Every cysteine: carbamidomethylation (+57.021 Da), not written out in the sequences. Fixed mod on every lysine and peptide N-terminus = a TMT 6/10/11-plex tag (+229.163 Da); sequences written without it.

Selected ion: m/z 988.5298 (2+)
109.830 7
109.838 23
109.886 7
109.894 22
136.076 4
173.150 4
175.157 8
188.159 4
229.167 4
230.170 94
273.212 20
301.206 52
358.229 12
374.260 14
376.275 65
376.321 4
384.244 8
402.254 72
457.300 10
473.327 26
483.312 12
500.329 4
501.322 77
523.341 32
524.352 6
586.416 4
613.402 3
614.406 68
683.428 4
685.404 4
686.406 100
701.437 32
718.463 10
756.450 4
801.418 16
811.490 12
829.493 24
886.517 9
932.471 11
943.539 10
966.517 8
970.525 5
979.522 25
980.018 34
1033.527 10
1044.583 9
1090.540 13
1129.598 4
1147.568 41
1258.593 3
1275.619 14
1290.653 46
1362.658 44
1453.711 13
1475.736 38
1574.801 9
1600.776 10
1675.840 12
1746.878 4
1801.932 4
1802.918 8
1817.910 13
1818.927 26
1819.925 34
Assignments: 136.08 -> immonium Y, 230.17 -> tag ion, 273.21 -> a1, 301.21 -> b1, 374.26 -> a2, 376.28 -> y1, 384.24 -> b2-H2O, 402.25 -> b2, 473.33 -> a3, 483.31 -> b3-H2O, 501.32 -> b3, 523.34 -> y2, 614.41 -> b4, 683.43 -> b5-H2O, 686.41 -> y3, 701.44 -> b5, 811.49 -> b6-H2O, 829.49 -> b6, 886.52 -> b7, 932.47 -> y5, 943.54 -> b8, 979.52 -> prec-H2O++, 980.02 -> prec-NH3++, 1033.53 -> y6, 1044.58 -> b9, 1090.54 -> y7, 1147.57 -> y8, 1258.59 -> y9-NH3, 1275.62 -> y9, 1290.65 -> b11, 1362.66 -> y10, 1453.71 -> b12, 1475.74 -> y11, 1574.80 -> y12, 1600.78 -> b13, 1675.84 -> y13
Candidate peptides:
1. ATVLSQGGTMDYFK - 0.99
Mods: only the fixed ones
Elemental formula: C83[13C]8H144N18[15N]2O26S
Share of listed intensity explained: 80%
Backbone bonds with an ion: 12 of 13
Stretches of unproven order: M10-D11

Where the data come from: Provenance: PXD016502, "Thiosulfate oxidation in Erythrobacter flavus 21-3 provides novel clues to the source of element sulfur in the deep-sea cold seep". The sample analysed here came from Qipengyuania flava. Sample details: strain: 21-3; genome: CP032228; material: cells; genotype: wild type; medium: 2216E marine broth in artificial seawater. The peptides result from digestion with trypsin. The fragmentation method was HCD, and the measurements were made on Q Exactive Plus.